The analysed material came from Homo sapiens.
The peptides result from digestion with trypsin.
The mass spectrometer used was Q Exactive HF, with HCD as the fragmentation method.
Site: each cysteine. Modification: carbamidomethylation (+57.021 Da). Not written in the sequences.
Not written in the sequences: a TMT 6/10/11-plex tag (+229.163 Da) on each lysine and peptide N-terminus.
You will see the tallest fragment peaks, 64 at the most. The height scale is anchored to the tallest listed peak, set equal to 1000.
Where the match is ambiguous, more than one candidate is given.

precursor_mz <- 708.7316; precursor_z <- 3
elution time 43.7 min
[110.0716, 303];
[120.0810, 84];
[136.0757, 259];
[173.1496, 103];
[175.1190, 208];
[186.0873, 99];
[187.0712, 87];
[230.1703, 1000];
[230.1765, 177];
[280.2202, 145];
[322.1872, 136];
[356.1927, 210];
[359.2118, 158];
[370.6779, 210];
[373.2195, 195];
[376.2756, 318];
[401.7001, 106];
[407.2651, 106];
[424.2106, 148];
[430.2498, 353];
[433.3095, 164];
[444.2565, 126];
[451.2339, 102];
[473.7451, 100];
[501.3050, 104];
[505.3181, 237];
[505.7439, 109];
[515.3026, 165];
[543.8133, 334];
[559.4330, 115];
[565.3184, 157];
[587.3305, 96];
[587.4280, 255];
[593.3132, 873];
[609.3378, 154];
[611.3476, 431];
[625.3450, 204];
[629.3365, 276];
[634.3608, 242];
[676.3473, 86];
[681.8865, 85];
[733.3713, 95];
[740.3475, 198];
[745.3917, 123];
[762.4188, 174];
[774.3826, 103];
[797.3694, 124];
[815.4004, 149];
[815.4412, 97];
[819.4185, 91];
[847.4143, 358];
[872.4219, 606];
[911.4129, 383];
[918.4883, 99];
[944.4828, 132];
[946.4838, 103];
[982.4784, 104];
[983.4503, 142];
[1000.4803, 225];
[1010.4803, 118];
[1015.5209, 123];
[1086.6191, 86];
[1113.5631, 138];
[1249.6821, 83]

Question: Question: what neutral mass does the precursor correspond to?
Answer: A neutral mass of 2123.173 Da follows from (m/z − 1.00728) × 3.

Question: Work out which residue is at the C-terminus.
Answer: K = lysine.

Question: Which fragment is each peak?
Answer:
Y immonium 136.0757
whole tag 230.1703
y1 376.2756
b3(2+) 407.2651
y2 505.3181
b5(2+) 515.3026
b6(2+) 543.8133
a1 559.4330
b1 587.4280
b7(2+) 625.3450
y3 634.3608
b8(2+) 681.8865
y4-NH3 745.3917
y4 762.4188
b6 1086.6191
b7 1249.6821

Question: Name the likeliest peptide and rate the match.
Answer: KPESEGYLQEEK (confidence 99%)
Apparently also in the isolation window: EAYM[+15.9949]GNVLQGGEGQAPTR (3+), giving y1 175.1190, y3 373.2195, b2 430.2498, y4 444.2565, b3 593.3132, y6 629.3365, b4 740.3475, b5 797.3694, y8 815.4004, y9 872.4219, b6 911.4129, y10 1000.4803, b7 1010.4803, y11 1113.5631